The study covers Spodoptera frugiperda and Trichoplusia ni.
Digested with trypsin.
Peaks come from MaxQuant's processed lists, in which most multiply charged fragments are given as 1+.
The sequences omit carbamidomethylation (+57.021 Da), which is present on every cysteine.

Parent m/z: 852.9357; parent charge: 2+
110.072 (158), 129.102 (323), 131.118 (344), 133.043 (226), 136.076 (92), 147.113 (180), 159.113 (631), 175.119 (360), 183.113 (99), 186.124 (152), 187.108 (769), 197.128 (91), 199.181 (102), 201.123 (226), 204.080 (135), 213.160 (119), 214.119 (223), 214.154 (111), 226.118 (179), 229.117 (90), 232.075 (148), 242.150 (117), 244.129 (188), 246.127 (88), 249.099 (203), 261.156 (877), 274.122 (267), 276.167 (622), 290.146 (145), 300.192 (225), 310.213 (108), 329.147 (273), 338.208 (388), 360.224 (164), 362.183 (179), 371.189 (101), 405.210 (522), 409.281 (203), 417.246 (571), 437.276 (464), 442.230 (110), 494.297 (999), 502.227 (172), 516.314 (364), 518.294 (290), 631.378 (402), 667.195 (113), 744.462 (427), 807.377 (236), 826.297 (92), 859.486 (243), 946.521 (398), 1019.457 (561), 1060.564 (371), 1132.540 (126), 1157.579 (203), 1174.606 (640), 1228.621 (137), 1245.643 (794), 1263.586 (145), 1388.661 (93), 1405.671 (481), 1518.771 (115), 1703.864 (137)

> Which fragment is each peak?
175.12,y1 +R
276.17,y2 +T
405.21,y3 +E
518.29,y4 +I
631.38,y5 +L
744.46,y6 +I
859.49,y7 +D
946.52,y8 +S
1060.56,y9 +N
1174.61,y10 +N
1245.64,y11 +A
1405.67,y12 +C
1518.77,y13 +L
187.11,b2 +SV
300.19,b3 +L
1157.58,y10-17
1228.62,y11-17
159.11,a2
201.12,internal-DI-28
204.08,internal-CA-28
213.16,internal-VL
229.12,internal-DI
232.08,internal-CA
246.13,internal-LC-28
274.12,internal-LC
133.04,immonium C(cam)

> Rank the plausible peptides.
#1 SVLCANNSDILIETR	99%